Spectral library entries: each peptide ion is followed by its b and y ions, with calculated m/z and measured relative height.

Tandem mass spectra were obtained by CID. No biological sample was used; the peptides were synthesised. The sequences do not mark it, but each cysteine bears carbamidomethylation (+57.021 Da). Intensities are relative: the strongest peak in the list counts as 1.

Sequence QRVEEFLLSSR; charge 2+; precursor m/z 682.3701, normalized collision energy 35
'285.167' '0.111' b2
'349.183' '0.222' y3
'462.267' '0.222' y4
'513.278' '0.444' b4
'575.351' '0.222' y5
'618.341' '0.333' y10^2
'642.321' '0.556' b5
'722.420' '1.000' y6
'789.389' '0.111' b6
'851.462' '0.889' y7
'902.473' '0.333' b7
'980.505' '0.333' y8
'1015.557' '0.333' b8
'1079.573' '0.778' y9
'1102.589' '0.111' b9
'1189.621' '0.222' b10

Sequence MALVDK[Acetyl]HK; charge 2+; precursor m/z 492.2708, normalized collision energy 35
'147.113' '0.040' y1
'203.085' '0.400' b2
'284.172' '0.070' y2
'285.156' '0.030' y4^2
'316.169' '0.600' b3
'334.690' '0.030' y5^2
'391.232' '1.000' y6^2
'415.237' '0.130' b4
'419.218' '0.040' b7^2
'426.751' '0.480' y7^2
'454.277' '0.310' y3
'530.264' '0.100' b5
'569.304' '0.880' y4
'668.373' '0.930' y5
'700.370' '0.040' b6
'781.457' '0.690' y6
'837.429' '0.170' b7
'852.494' '0.240' y7

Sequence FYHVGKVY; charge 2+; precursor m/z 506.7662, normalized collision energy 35
'182.081' '0.170' y1
'281.150' '0.090' y2
'283.171' '0.230' y5^2
'311.139' '0.070' b2
'351.700' '1.000' y6^2
'366.695' '0.040' b6^2
'409.245' '0.020' y3
'416.229' '0.370' b7^2
'433.232' '0.110' y7^2
'448.198' '0.350' b3
'466.266' '0.280' y4
'547.266' '0.170' b4
'565.334' '0.240' y5
'604.288' '0.030' b5
'702.393' '0.340' y6
'732.383' '0.140' b6
'831.451' '0.210' b7

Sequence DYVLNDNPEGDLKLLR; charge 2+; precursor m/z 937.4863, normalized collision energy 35
'279.098' '0.104' b2
'288.203' '0.060' y2
'378.166' '0.254' b3
'401.287' '0.179' y3
'491.250' '0.104' b4
'520.809' '0.030' y9^2
'529.382' '0.134' y4
'577.830' '0.104' y10^2
'605.293' '0.075' b5
'635.344' '0.060' y11^2
'642.466' '0.612' y5
'692.365' '0.254' y12^2
'720.320' '0.164' b6
'748.907' '0.672' y13^2
'757.493' '0.104' y6
'793.888' '0.045' b14^2
'798.441' '0.448' y14^2
'814.515' '0.358' y7
'834.363' '0.164' b7
'850.430' '0.090' b15^2
'879.973' '0.970' y15^2
'943.557' '0.060' y8
'1040.610' '1.000' y9
'1060.458' '0.060' b9
'1117.480' '0.045' b10
'1154.653' '0.851' y10
'1232.507' '0.149' b11
'1269.680' '0.269' y11
'1345.591' '0.060' b12
'1383.723' '0.403' y12
'1473.686' '0.045' b13
'1496.807' '0.134' y13
'1586.770' '0.075' b14
'1699.854' '0.164' b15

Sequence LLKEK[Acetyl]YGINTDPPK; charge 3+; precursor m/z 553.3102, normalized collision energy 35
'227.175' '0.030' b2
'244.166' '0.030' y2
'327.713' '0.030' b5^2
'336.172' '0.020' y6^2
'341.218' '0.700' y3
'392.714' '0.020' y7^2
'409.245' '0.040' b6^2
'421.224' '0.020' y8^2
'437.755' '0.040' b7^2
'456.245' '0.030' y4
'484.313' '0.010' b4
'494.297' '0.120' b8^2
'502.756' '0.030' y9^2
'587.809' '0.010' y10^2
'601.843' '0.030' b10^2
'654.419' '0.080' b5
'659.356' '1.000' b11^2
'671.336' '0.310' y6
'707.882' '0.050' b12^2
'716.378' '0.290' y12^2
'756.409' '0.020' b13^2
'772.920' '0.050' y13^2
'784.420' '0.030' y7
'817.482' '0.070' b6
'841.441' '0.080' y8
'874.503' '0.070' b7
'987.587' '0.070' b8

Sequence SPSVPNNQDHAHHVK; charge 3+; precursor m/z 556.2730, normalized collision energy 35
'185.092' '0.050' b2
'272.124' '0.020' b3
'364.701' '0.010' y6^2
'371.193' '0.070' b4
'520.299' '0.030' y4
'538.741' '0.030' b10^2
'574.260' '0.010' b11^2
'591.336' '0.010' y5
'648.813' '1.000' y11^2
'698.347' '0.090' y12^2
'711.319' '0.010' b13^2
'728.395' '0.020' y6
'741.863' '0.330' y13^2
'760.853' '0.030' b14^2

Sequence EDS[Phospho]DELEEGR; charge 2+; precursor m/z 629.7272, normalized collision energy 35
'232.140' '0.310' y2
'245.077' '0.030' b2
'361.183' '0.800' y3
'412.075' '0.070' b3
'424.193' '0.010' y7^2
'490.226' '1.000' y4
'507.692' '0.010' y8^2
'527.102' '0.020' b4
'565.206' '0.070' y9^2
'603.310' '0.540' y5
'656.145' '0.020' b5
'732.352' '0.090' y6
'769.229' '0.030' b6
'847.379' '0.050' y7
'898.271' '0.040' b7
'1014.378' '0.070' y8
'1027.314' '0.020' b8

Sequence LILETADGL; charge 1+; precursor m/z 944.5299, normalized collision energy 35
'304.150' '0.020' y3
'340.259' '0.020' b3
'469.302' '0.100' b4
'476.235' '0.160' y5
'570.350' '0.180' b5
'605.278' '0.210' y6
'641.387' '0.420' b6
'718.362' '0.400' y7
'756.414' '1.000' b7
'813.435' '0.590' b8
'831.446' '0.060' y8

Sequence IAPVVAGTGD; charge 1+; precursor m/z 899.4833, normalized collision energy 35
'349.135' '0.010' y4
'480.318' '0.110' b5
'519.241' '0.190' y6
'551.355' '0.260' b6
'608.377' '0.130' b7
'618.309' '0.020' y7
'709.424' '0.270' b8
'715.362' '1.000' y8
'766.446' '0.820' b9
'786.399' '0.040' y9

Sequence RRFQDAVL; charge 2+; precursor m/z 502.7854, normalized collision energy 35
'231.170' '0.010' y2
'294.672' '0.060' b4^2
'313.210' '0.020' b2
'352.185' '1.000' b5^2
'387.704' '0.200' b6^2
'437.238' '0.220' b7^2
'460.278' '0.030' b3

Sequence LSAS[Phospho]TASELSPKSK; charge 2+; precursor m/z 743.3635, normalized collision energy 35
'234.145' '0.100' y2
'272.160' '0.020' b3
'362.240' '0.050' y3
'438.245' '0.030' y8^2
'439.159' '0.060' b4
'459.293' '0.850' y4
'524.288' '0.050' y10^2
'540.207' '0.110' b5
'546.325' '1.000' y5
'607.787' '0.140' y11^2
'611.244' '0.160' b6
'626.795' '0.060' b12^2
'643.305' '0.260' y12^2
'659.409' '0.350' y6
'670.311' '0.270' b13^2
'686.821' '0.280' y13^2
'698.276' '0.050' b7
'788.451' '0.180' y7
'827.318' '0.020' b8
'875.483' '0.440' y8
'940.402' '0.100' b9
'946.520' '0.220' y9
'1027.434' '0.070' b10
'1047.568' '0.260' y10
'1124.487' '0.210' b11
'1214.566' '0.050' y11
'1252.582' '0.060' b12
'1285.604' '0.020' y12
'1339.614' '0.060' b13

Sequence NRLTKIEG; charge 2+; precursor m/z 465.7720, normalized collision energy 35
'205.082' '0.140' y2
'243.145' '0.270' b4^2
'271.151' '0.090' b2
'307.193' '0.020' b5^2
'318.166' '0.170' y3
'330.700' '0.020' y6^2
'363.735' '0.490' b6^2
'384.235' '0.070' b3
'408.751' '0.090' y7^2
'428.256' '1.000' b7^2
'446.261' '0.090' y4
'485.283' '0.300' b4
'547.309' '0.030' y5
'613.378' '0.860' b5
'660.393' '0.060' y6
'726.462' '0.780' b6